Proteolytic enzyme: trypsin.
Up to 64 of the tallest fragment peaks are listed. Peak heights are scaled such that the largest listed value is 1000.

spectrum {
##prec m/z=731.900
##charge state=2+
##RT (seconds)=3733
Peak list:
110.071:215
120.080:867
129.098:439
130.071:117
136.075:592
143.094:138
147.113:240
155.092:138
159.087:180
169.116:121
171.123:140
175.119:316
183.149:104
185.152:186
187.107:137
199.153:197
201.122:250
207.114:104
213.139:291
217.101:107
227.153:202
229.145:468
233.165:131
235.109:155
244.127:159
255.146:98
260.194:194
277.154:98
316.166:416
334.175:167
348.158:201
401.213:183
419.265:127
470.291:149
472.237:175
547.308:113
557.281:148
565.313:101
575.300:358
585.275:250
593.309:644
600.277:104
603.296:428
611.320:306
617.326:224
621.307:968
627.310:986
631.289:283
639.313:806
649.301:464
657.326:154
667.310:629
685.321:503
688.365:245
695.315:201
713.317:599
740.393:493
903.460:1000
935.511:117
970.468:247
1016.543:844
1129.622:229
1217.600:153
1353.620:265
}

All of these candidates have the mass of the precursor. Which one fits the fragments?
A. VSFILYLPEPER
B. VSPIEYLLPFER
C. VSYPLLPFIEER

Result: A, VSFILYLPEPER.

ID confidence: 99%
Fragment matches:
ion	m/z
y1	175.12
y3	401.21
y5	627.31
y6	740.39
y7	903.46
y8	1016.54
y9	1129.62
y9++	565.31
b2	187.11
b3	334.18
b3-H2O	316.17
Imm-F	120.08
Imm-Y	136.08